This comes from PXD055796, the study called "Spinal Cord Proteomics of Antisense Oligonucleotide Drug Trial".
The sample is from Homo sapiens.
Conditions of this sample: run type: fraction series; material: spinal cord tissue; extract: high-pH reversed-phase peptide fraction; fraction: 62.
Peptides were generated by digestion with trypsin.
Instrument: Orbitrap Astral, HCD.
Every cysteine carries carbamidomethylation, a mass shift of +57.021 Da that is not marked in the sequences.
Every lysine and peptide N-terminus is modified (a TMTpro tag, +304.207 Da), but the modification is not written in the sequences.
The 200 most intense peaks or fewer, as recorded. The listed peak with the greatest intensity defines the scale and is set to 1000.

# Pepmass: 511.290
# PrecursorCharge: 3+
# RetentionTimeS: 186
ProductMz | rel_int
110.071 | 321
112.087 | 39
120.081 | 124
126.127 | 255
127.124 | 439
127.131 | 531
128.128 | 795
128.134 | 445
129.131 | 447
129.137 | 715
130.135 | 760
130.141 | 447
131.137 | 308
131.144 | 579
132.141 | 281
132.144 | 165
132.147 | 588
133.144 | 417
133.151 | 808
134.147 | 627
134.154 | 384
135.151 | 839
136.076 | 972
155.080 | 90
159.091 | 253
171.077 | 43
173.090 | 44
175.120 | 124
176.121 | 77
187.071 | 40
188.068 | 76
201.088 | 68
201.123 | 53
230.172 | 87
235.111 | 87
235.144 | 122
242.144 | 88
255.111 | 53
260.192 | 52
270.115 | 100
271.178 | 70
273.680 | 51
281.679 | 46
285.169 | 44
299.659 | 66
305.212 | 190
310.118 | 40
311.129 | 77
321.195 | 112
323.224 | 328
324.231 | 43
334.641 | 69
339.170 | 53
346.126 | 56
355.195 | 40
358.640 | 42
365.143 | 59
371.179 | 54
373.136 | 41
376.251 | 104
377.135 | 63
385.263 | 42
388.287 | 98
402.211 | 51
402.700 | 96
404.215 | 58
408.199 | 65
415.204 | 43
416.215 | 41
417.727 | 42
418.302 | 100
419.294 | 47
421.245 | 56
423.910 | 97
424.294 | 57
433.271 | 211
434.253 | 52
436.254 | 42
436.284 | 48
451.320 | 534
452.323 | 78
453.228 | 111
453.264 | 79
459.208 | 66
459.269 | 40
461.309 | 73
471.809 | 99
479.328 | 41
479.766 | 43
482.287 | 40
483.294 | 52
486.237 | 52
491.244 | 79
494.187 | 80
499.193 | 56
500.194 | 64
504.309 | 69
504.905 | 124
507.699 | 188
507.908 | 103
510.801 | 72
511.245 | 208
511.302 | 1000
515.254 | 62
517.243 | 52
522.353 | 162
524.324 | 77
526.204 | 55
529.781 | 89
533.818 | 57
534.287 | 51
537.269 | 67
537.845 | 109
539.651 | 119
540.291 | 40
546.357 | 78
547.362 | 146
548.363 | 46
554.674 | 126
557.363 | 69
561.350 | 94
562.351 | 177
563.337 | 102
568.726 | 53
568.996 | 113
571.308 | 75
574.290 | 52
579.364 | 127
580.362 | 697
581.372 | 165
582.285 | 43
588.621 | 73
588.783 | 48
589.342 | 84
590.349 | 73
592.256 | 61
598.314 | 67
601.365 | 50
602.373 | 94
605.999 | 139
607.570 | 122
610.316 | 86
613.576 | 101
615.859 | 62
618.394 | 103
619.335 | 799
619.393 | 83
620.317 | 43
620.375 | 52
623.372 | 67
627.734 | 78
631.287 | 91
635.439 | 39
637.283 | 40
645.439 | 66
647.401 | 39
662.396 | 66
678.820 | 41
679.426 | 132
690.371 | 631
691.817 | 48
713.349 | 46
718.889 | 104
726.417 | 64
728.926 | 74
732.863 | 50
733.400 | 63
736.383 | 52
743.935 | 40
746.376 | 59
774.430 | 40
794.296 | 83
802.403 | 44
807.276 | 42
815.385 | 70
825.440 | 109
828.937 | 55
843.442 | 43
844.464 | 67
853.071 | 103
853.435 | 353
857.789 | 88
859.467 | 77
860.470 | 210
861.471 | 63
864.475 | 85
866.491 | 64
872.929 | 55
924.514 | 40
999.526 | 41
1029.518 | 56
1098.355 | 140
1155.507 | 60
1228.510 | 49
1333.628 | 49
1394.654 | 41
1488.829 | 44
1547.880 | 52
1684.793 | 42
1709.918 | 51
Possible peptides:
1) QADAYVEK - very high, 99%
Modifications: only the fixed ones; Theoretical neutral mass: 1530.8539 Da; Backbone bonds with an ion: 7 of 7; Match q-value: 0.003; Protein: Secretogranin-3 (SCG3, Q8WXD2); Position in protein: 443-450; Residues whose order the peaks leave open: none
Matched peaks: 451.320 (y1), 580.362 (y2), 679.426 (y3), 433.271 (b1), 504.309 (b2), 619.335 (b3), 690.371 (b4), 853.435 (b5), 562.351 (y2-18), 563.337 (y2-17), 281.679 (y2-18^2), 662.396 (y3-17), 825.440 (a5), 136.076 (imm Y), 305.212 (whole tag), 126.127 (reporter ion), 127.124 (reporter ion), 127.131 (reporter ion), 128.128 (reporter ion), 128.134 (reporter ion), 129.131 (reporter ion), 129.137 (reporter ion), 130.135 (reporter ion), 130.141 (reporter ion), 131.137 (reporter ion), 131.144 (reporter ion), 132.141 (reporter ion), 132.144 (reporter ion), 132.147 (reporter ion), 133.144 (reporter ion), 133.151 (reporter ion), 134.147 (reporter ion), 134.154 (reporter ion), 135.151 (reporter ion), 452.323 (y1+i)